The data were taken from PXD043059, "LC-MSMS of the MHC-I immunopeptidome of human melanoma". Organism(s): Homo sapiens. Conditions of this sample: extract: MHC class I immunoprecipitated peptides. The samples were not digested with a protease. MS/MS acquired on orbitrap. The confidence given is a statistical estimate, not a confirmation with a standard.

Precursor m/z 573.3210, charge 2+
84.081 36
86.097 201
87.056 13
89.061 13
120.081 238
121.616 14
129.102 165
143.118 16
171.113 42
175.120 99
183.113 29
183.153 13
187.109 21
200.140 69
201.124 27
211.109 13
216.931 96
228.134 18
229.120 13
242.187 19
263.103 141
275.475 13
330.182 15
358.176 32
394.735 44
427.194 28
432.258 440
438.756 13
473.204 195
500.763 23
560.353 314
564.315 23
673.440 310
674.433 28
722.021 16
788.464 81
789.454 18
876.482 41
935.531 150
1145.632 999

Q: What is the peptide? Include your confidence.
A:
* [Gln->pyro-Glu]-QVFDLKGSLR - 99%

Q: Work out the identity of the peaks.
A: [(84.08, "immonium K-NH3"), (86.10, "immonium L/I"), (120.08, "immonium F"), (175.12, "y1"), (183.11, "a2"), (201.12, "int SL"), (211.11, "b2"), (229.12, "int DL"), (242.19, "int LK"), (263.10, "int FD"), (330.18, "a3"), (358.18, "b3"), (394.74, "y7²⁺"), (432.26, "y4"), (473.20, "b4"), (560.35, "y5"), (564.32, "precursor-H2O²⁺"), (673.44, "y6"), (788.46, "y7"), (935.53, "y8"), (1145.63, "precursor")]